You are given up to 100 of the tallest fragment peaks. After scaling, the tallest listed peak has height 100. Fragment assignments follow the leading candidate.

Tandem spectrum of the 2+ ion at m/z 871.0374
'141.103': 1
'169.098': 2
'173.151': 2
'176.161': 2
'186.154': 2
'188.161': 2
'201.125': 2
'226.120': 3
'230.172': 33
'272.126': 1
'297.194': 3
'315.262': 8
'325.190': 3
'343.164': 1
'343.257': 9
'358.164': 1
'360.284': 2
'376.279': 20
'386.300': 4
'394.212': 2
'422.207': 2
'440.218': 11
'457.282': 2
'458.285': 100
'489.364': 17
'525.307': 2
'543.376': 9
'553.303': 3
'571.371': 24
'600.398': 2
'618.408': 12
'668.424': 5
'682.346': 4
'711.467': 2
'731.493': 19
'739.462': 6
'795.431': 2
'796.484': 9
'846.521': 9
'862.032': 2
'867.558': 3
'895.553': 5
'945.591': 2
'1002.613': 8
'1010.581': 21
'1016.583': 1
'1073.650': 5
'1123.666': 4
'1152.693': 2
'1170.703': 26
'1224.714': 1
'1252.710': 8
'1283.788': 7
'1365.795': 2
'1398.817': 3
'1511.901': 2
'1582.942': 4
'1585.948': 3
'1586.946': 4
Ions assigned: int(PA-CO) at 141.103, int(PA) at 169.098, int(PAG) at 226.120, tag ion at 230.172, int(GVD) at 272.126, a1 at 315.262, int(PAGV) at 325.190, int(AGVD) at 343.164, b1 at 343.257, int(DIE) at 358.164, y1 at 376.279, int(PAGVD) at 440.218, b2 at 458.285, y2 at 489.364, a3 at 543.376, int(PAGVDI) at 553.303, b3 at 571.371, y3-H2O at 600.398, y3 at 618.408, b4 at 668.424, a5 at 711.467, y4 at 731.493, b5 at 739.462, b6 at 796.484, y5 at 846.521, parent-H2O^2 at 862.032, a7 at 867.558, b7 at 895.553, y6 at 945.591, y7 at 1002.613, b8 at 1010.581, y8 at 1073.650, b9 at 1123.666, y9-H2O at 1152.693, y9 at 1170.703, a10 at 1224.714, b10 at 1252.710, y10 at 1283.788, b11 at 1365.795, y11 at 1398.817
What it could be:
1. [TMT6plex]-LDLPAGVDIEIK[TMT6plex]	almost certain, 99%
Error: +9.4 ppm | Matched intensity: 90% | Bonds covered: 11 of 11 | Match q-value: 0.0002 | Neutral mass: 1740.060 Da | Residues the ladder does not order: none

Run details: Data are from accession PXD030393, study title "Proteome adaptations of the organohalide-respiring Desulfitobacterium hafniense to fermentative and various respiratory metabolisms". This sample is of Desulfitobacterium hafniense DCB-2 origin. Sample details: strain: DCB-2; material: cells; extract: OFF-Gel peptide fraction; fraction: 01. Protein cleavage by trypsin. The mass spectrometer used was Orbitrap Fusion Lumos, with HCD as the fragmentation method.